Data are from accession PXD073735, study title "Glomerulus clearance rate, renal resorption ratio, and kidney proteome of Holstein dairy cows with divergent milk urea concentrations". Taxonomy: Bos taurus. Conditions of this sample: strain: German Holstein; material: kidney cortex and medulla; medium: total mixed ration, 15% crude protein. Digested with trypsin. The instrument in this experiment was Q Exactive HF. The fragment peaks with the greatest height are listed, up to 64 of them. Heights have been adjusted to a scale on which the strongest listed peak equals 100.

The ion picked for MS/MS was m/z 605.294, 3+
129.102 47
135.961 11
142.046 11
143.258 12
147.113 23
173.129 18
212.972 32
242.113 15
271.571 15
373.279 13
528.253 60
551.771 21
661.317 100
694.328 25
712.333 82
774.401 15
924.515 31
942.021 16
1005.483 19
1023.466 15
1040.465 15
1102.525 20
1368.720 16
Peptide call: RQQDPSPGSSLGGGDDLK
Est. probability: 90%
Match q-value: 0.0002
From protein: Core-binding factor subunit beta (CBFB, E1B9S8)
Species: Bos taurus
Neutral mass: 1812.860 Da
Stretches of unproven order: R1-D4, P5-S6, G8-S10, G12-L17
Peak labels:
129.102 47 y1-H2O
135.961 11 none
142.046 11 none
143.258 12 none
147.113 23 y1
173.129 18 none
212.972 32 none
242.113 15 int SPG
271.571 15 none
373.279 13 none
528.253 60 b4
551.771 21 y12^2
661.317 100 y7
694.328 25 b6-H2O
712.333 82 b6
774.401 15 y8
924.515 31 none
942.021 16 none
1005.483 19 y11
1023.466 15 b10-NH3
1040.465 15 b10
1102.525 20 y12
1368.720 16 none